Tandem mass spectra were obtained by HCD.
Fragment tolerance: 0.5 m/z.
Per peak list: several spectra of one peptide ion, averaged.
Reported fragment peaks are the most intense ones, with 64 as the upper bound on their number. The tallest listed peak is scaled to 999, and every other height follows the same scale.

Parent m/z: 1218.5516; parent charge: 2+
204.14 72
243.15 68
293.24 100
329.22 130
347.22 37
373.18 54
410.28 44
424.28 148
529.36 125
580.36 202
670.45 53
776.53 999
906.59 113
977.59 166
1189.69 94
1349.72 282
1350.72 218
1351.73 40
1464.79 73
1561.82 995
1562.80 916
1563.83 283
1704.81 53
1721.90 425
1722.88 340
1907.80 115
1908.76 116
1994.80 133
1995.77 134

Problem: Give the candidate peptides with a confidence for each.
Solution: {"PGSSLSWC(cam)PDC(cam)NVAEPVIYER": "99%"}

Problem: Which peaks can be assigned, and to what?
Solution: 329.22 b(4), 424.28 b(5)-18, 529.36 b(6), 580.36 y(4), 776.53 y(6), 1189.69 y(10), 1349.72 y(11), 1350.72 y(11) M+1, 1464.79 y(12), 1561.82 y(13), 1562.80 y(13) M+1, 1704.81 y(14)-17, 1721.90 y(14), 1722.88 y(14) M+1, 1907.80 y(15), 1908.76 y(15) M+1, 1994.80 y(16), 1995.77 y(16) M+1

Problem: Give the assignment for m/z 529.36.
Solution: The peak at m/z 529.36 belongs to b(6), i.e. the first 6 residues (PGSSLS), charge 1+.

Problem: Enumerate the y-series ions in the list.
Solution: y4, y6, y10, y11, y12, y13, y14, y15 and y16.